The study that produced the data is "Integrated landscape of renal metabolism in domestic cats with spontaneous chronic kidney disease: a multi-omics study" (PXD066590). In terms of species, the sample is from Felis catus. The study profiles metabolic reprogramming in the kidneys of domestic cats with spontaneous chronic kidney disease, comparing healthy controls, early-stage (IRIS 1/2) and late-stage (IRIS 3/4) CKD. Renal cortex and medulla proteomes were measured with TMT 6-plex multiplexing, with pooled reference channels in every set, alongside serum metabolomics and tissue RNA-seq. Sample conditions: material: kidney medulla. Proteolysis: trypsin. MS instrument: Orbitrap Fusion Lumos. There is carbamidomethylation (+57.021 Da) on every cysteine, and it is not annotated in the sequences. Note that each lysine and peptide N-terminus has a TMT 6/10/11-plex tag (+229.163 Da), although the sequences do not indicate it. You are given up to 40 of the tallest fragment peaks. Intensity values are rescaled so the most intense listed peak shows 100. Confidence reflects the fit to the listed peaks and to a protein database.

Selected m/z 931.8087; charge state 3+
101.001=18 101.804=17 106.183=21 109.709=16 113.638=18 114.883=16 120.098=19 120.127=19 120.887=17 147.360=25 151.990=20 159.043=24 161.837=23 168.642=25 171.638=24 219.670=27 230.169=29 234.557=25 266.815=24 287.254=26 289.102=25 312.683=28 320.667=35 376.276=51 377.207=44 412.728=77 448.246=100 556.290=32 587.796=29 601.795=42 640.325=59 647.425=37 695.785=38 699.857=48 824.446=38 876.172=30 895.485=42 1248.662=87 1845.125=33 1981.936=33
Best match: SGEHIAAFCLTEPSSGSDAASIK
Estimated probability: 90%
PTMs: only the fixed ones
Formula: C114[13C]8H195N29[15N]2O41S
Intensity explained: 51%
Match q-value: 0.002
Organism: Felis catus
Neutral mass: 2792.404 Da
Cleavage: one end was not made by the enzyme
Labelled peaks:
101.001=18[?] 101.804=17[?] 106.183=21[?] 109.709=16[?] 113.638=18[?] 114.883=16[?] 120.098=19[?] 120.127=19[?] 120.887=17[?] 147.360=25[?] 151.990=20[?] 159.043=24[?] 161.837=23[?] 168.642=25[?] 171.638=24[?] 219.670=27[?] 230.169=29[whole tag] 234.557=25[?] 266.815=24[?] 287.254=26[?] 289.102=25[?] 312.683=28[?] 320.667=35[b4^2] 376.276=51[y1] 377.207=44[b5^2] 412.728=77[b6^2] 448.246=100[b7^2] 556.290=32[?] 587.796=29[?] 601.795=42[b9^2] 640.325=59[b4] 647.425=37[y4] 695.785=38[?] 699.857=48[b11-H2O^2] 824.446=38[b6] 876.172=30[?] 895.485=42[b7] 1248.662=87[y11] 1845.125=33[?] 1981.936=33[?]